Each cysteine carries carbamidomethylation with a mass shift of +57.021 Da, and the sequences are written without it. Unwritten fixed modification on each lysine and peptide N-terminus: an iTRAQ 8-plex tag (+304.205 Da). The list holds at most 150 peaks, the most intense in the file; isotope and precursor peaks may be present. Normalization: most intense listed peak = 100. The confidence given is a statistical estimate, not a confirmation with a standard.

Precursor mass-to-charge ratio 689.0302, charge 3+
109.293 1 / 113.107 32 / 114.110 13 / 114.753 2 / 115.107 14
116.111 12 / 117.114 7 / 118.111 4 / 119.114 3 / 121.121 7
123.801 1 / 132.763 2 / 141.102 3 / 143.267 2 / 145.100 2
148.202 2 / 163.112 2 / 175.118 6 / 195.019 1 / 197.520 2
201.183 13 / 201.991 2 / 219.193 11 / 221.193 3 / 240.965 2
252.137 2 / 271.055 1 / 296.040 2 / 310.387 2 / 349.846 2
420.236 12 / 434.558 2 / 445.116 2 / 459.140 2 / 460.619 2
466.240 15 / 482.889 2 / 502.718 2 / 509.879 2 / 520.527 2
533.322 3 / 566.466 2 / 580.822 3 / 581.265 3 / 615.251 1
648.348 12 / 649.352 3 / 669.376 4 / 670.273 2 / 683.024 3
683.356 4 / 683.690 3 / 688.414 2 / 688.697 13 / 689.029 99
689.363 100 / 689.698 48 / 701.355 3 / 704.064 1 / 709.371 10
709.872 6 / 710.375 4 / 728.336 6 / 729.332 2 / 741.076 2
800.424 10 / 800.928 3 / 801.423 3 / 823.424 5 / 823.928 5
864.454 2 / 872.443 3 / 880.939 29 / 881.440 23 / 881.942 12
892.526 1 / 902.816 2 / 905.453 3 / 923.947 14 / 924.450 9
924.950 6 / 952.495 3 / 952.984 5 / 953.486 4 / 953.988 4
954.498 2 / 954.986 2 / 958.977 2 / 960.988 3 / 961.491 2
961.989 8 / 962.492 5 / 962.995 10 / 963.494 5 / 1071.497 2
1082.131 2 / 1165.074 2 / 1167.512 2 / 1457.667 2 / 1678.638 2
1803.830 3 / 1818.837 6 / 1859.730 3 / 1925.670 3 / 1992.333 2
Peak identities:
175.118: y1
466.240: y3
581.265: y4
728.336: y5
580.822: y6++
709.371: y8++
823.424: y10++
420.236: b1
533.322: b2
648.348: b3
905.453: b5
669.376: b6++
800.424: b8++
864.454: b9++
683.024: parent-H2O+++
683.356: parent-NH3+++
689.029: parent+++
113.107: reporter ion
114.110: reporter ion
115.107: reporter ion
116.111: reporter ion
117.114: reporter ion
118.111: reporter ion
119.114: reporter ion
121.121: reporter ion
649.352: b3 iso1
683.690: parent-NH3+++ iso1
689.363: parent+++ iso1
689.698: parent+++ iso2
709.872: y8++ iso1
710.375: y8++ iso2
729.332: y5 iso1
800.928: b8++ iso1
801.423: b8++ iso2
823.928: y10++ iso1
Proposed peptides:
1. DIDQEKFDQYR (high, 99%)
Bonds covered: 9 of 10
Neutral mass: 2064.069 Da

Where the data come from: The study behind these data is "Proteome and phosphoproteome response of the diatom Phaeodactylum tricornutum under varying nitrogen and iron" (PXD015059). The sample was taken from Phaeodactylum tricornutum. Trypsin digestion, iTRAQ 8-plex labelling, fractionation, IMAC phosphopeptide enrichment for phospho runs, LC-MS/MS on LTQ Orbitrap Velos or Velos Pro. Experimental condition: material: cells; fraction: fraction 1. Spectra from LTQ Orbitrap Velos.